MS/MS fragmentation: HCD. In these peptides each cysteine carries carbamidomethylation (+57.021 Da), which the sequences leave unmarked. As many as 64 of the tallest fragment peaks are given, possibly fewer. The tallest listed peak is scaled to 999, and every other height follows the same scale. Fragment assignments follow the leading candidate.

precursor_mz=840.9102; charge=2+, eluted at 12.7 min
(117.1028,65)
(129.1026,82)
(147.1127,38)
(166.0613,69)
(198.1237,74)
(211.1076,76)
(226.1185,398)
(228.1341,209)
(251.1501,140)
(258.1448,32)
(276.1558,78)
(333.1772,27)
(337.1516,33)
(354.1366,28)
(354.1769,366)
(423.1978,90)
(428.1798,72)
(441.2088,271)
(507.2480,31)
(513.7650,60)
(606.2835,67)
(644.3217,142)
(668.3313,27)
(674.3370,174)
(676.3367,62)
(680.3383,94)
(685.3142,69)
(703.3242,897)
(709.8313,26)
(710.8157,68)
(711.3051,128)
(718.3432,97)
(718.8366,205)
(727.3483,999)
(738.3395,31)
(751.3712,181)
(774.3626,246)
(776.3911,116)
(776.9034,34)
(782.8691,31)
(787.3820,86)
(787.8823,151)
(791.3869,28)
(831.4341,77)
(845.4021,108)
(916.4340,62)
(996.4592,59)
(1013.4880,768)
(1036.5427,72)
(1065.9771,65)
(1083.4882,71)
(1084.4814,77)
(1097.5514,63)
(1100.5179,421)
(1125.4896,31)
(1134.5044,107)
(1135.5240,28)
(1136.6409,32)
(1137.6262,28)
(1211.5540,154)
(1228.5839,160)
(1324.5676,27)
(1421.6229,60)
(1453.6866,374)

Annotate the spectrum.
147.1127 y1 +K; 276.1558 y2 +E; 703.3242 y7; 774.3626 y8 +A; 845.4021 y9 +A; 423.1978 y9^2; 916.4340 y10 +A; 1013.4880 y11 +P; 507.2480 y11^2; 1100.5179 y12 +S; 1228.5839 y13 +Q; 1453.6866 y15 +PQ; 727.3483 y15^2; 791.3869 y16^2 +Q; 228.1341 b2 +VQ; 668.3313 b6; 129.1026 y1-18; 258.1448 y2-18; 685.3142 y7-18; 996.4592 y11-17; 1083.4882 y12-17; 1211.5540 y13-17; 718.3432 y15-18^2; 718.8366 y15-17^2; 782.8691 y16-17^2; 211.1076 b2-17; 198.1237 QP-28 internal; 226.1185 QP internal; 354.1769 QPQ internal; 428.1798 PGGTD internal; 441.2088 PQQS internal

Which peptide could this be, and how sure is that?
1. VQPQQSPAAAPGGTDEK 0.99